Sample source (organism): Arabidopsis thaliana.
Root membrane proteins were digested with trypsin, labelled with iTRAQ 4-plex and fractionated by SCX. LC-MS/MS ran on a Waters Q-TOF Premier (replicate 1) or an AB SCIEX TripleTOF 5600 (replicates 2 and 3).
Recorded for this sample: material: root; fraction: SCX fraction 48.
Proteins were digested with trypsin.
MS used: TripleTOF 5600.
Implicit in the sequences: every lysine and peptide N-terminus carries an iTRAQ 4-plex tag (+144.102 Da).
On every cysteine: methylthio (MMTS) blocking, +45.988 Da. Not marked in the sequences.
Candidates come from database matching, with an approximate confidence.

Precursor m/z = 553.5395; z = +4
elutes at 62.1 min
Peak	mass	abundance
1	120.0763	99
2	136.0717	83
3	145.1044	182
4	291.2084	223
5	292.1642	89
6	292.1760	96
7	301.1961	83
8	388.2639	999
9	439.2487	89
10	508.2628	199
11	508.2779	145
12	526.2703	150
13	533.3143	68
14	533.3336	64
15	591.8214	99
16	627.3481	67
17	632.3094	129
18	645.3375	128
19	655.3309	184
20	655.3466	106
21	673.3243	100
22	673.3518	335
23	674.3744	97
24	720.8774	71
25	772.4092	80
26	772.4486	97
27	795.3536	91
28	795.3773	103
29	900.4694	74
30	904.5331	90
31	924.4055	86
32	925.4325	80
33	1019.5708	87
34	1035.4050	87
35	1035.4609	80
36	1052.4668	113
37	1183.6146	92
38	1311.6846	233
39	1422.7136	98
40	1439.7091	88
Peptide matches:
* FFSFVQEYDEKDPK (99%)
Modified residues: only the fixed ones
Calculated mass: 2210.1261 Da
Share of listed intensity explained: 53%
Backbone bonds with an ion: 10 of 13
Source protein: Guanosine nucleotide diphosphate dissociation inhibitor 2 (GDI2, O24653)
Protein's organism: Arabidopsis thaliana
Order taken from the database: E10-D12, P13-K14
Assigned peaks:
388.2639  y(2)+ +PK
904.5331  y(5)+ +EKD
1019.5708  y(6)+ +D
591.8214  y(7)++ +Y
1311.6846  y(8)+ +E
1439.7091  y(9)+ +Q
292.1760  b(1)+ +F
439.2487  b(2)+ +F
526.2703  b(3)+ +S
673.3518  b(4)+ +F
772.4092  b(5)+ +V
900.4694  b(6)+ +Q
1422.7136  y(9)-NH3+
508.2628  b(3)-H2O+
655.3309  b(4)-H2O+